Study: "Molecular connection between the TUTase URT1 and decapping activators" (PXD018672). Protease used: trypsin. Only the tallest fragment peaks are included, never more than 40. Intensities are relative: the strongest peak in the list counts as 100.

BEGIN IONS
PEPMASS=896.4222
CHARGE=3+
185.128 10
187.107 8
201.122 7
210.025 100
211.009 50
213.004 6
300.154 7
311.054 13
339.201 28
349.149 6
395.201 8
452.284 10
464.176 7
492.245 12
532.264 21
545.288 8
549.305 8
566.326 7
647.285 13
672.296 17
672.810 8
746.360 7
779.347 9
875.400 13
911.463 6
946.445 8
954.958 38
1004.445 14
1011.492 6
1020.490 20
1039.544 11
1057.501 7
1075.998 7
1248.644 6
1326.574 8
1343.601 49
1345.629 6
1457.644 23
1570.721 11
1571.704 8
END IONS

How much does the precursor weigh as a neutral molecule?
2686.245 Da, i.e. (m/z − 1.00728) × 3.

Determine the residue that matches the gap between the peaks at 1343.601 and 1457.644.
Gap 114.043: asparagine (N), residue mass 114.043.

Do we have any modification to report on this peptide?
No modification to report.

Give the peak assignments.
{"y3 +YGR": 395.201, "y4 +H": 532.264, "y5 +D": 647.285, "y6 +V": 746.360, "y7 +E": 875.400, "y8 +E": 1004.445, "y11 +PNQ": 1343.601, "y11 2+": 672.296, "y12 +N": 1457.644, "y13 +L": 1570.721, "y16 2+ +PLQ": 954.958, "y17 2+ +M": 1020.490, "b2 +LA": 185.128, "b3 +D": 300.154, "b7": 779.347, "y11-NH3": 1326.574, "y16-NH3 2+": 946.445, "y17-H2O 2+": 1011.492, "y18-NH3 2+": 1075.998, "int PLQ": 339.201, "int GYQ": 349.149, "int PLQL": 452.284, "int DGYQ": 464.176, "int PLQLN": 566.326}

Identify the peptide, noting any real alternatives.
{"LADGYQMPLQLNPNQEEVDHYGR": 0.99}

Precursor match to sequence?
The calculated m/z is 896.4221, so the error is +0.1 ppm.